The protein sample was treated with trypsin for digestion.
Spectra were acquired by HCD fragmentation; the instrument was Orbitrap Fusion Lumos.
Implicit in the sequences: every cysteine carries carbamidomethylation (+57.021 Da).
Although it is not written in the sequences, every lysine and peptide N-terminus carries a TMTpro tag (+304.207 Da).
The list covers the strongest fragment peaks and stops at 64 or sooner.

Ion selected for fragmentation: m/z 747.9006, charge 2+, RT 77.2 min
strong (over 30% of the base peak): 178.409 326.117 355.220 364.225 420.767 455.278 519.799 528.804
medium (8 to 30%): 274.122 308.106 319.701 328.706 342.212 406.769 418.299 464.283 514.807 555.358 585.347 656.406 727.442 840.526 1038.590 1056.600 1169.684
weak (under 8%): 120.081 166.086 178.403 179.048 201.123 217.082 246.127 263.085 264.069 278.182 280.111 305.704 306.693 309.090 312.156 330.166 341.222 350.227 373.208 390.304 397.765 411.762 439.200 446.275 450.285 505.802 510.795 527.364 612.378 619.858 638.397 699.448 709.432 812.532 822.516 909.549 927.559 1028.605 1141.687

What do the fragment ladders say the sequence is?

For the precursor at m/z 747.9006 in charge state 2+, the neutral mass is 1493.787 Da.

y ladder, read from the C-terminal end, beginning with water plus a proton (19.018):
y1 166.086: +147.068 = F
y2 326.117: +160.031 = C(+57.02)
y3 439.200: +113.083 = L/I
Going from the last y ion to the whole peptide (MH+): 1055.59 = an unassigned stretch

The b ladder begins at 1.007 (a proton) and is read from the N-terminus:
b1 418.299: +417.292 = L/I with the terminal +304.21
b2 555.358: +137.059 = H
b3 656.406: +101.048 = T
b4 727.442: +71.036 = A
b5 840.526: +113.084 = L/I
b6 927.559: +87.033 = S
b7 1056.600: +129.041 = E
b8 1169.684: +113.084 = L/I
Interval from the last b ion to the full peptide (MH+ less H2O): 307.10 = a gap that may be C(+57.02) + F (this step gives no order)

This spectrum was matched to LHTALSELCF, which has a computed mass of 1493.787 Da. The mass differences alone cannot distinguish L from I.

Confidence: 99%
Marked peaks: 166.086 y(1), 326.117 y(2), 439.200 y(3), 418.299 b(1), 555.358 b(2), 656.406 b(3), 727.442 b(4), 840.526 b(5), 420.767 b(5)++, 927.559 b(6), 464.283 b(6)++, 1056.600 b(7), 528.804 b(7)++, 1169.684 b(8), 585.347 b(8)++, 308.106 y(2)-H2O, 638.397 b(3)-H2O, 709.432 b(4)-H2O, 822.516 b(5)-H2O, 411.762 b(5)-H2O++, 909.549 b(6)-H2O, 455.278 b(6)-H2O++, 1038.590 b(7)-H2O, 519.799 b(7)-H2O++, 390.304 a(1), 527.364 a(2), 699.448 a(4), 812.532 a(5), 1028.605 a(7), 1141.687 a(8), 201.123 internal LS, 217.082 internal SE, 246.127 internal LC-CO, 274.122 internal LC, 312.156 internal LSE-H2O, 330.166 internal LSE, 373.208 internal TALS, 120.081 immonium F